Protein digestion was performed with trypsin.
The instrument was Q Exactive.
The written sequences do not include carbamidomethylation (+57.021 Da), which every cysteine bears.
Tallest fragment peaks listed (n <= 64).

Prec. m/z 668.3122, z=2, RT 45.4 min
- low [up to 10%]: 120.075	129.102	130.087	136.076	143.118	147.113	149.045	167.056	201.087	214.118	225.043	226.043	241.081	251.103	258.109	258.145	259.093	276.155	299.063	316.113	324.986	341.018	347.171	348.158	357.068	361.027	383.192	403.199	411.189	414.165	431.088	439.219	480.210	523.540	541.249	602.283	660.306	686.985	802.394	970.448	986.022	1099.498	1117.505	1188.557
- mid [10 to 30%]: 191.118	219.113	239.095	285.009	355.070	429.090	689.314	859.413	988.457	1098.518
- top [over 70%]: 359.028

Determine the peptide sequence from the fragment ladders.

The precursor ion at m/z 668.3122 carries charge 2+, so its neutral mass is 1334.610 Da.

From the C-terminus, the y series, with water plus one proton (19.018) as its origin:
y1 147.113: +128.095 = K
y2 276.155: +129.042 = E
y3 439.219: +163.064 = Y
y4 602.283: +163.064 = Y
y5 689.314: +87.031 = S
y6 802.394: +113.080 = L/I
y7 859.413: +57.019 = G
y8 988.457: +129.044 = E
y9 1117.505: +129.048 = a gap consistent with E
y10 1188.557: +71.052 = A
The last y ion falls 147.06 short of MH+, which corresponds to F

Start at 1.007 (a proton) and follow the b series from the N-terminus:
b2 219.113: +218.106 = perhaps A + F (order unknown)
b3 348.158: +129.045 = a gap consistent with E

Partial sequence: FA<gap 129.045>EGLSYYEK. L is written for L/I.

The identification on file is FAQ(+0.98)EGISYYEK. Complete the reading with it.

The gap of 129.045 is Q(+0.98), calculated 129.043.
Whole peptide: calculated 1334.603 Da, measured 1334.610.

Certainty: 0.85
Next best: FAQEGISYYEK isolated at M+1, probability 0.05
Assignments for the first candidate: 147.113 y1 +K, 276.155 y2 +E, 439.219 y3 +Y, 602.283 y4 +Y, 689.314 y5 +S, 802.394 y6 +I, 859.413 y7 +G, 988.457 y8 +E, 1117.505 y9 +Q(+0.98), 1188.557 y10 +A, 219.113 b2 +FA, 348.158 b3 +Q(+0.98), 129.102 y1-H2O, 130.087 y1-NH3, 258.145 y2-H2O, 970.448 y8-H2O, 1099.498 y9-H2O, 191.118 a2, 316.113 int(Q(+0.98)EG), 414.165 int(SYY), 136.076 imm(Y)